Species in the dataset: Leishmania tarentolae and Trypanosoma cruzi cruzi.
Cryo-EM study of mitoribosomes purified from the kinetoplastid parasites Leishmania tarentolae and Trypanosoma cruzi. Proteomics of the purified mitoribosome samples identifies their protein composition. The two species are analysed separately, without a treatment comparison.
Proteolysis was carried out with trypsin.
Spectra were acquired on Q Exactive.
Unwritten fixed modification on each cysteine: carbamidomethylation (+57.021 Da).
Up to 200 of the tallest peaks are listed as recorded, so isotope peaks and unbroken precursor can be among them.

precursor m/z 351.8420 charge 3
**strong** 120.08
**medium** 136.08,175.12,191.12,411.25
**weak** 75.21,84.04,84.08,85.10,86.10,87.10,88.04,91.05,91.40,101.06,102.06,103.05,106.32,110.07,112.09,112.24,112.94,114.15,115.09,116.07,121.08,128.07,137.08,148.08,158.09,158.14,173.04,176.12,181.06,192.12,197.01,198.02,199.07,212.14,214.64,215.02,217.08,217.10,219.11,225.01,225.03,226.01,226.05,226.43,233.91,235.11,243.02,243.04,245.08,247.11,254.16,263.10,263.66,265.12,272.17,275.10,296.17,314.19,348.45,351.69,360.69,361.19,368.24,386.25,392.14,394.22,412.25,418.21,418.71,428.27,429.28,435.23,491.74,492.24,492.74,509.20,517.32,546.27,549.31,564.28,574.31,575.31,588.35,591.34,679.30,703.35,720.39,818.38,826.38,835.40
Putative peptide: AFDEYPRR
Match confidence: 0.99
Modified residues: none; Molecular formula: C47H68N14O14; Theoretical neutral mass: 1052.5039 Da; Mass error: +0.2 ppm; Intensity explained: 84%; Cleavages seen: 6 of 7; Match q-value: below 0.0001; Precursor neutral mass: 1052.504 Da
Ion assignments: 84.04 immonium E-H2O, 88.04 immonium D, 102.06 immonium E, 112.09 immonium R-NH3, 120.08 immonium F, 121.08 immonium F iso1, 136.08 immonium Y, 137.08 immonium Y iso1, 158.09 y1-NH3, 175.12 y1, 176.12 y1 iso1, 191.12 a2, 192.12 a2 iso1, 214.64 y3++, 217.08 DE-CO internal, 219.11 b2, 235.11 FD-CO internal, 245.08 DE internal, 254.16 PR internal, 263.10 FD internal, 296.17 y4++, 314.19 y2-NH3, 360.69 y5++, 361.19 y5++ iso1, 392.14 FDE internal, 411.25 y3-NH3, 412.25 y3-NH3 iso1, 418.21 y6++, 418.71 y6++ iso1, 428.27 y3, 429.28 y3 iso1, 491.74 y7++, 492.24 y7++ iso1, 492.74 y7++ iso2, 546.27 EYPR internal, 574.31 y4-NH3, 575.31 y4-NH3 iso1, 591.34 y4, 703.35 y5-NH3, 720.39 y5, 818.38 y6-NH3, 835.40 y6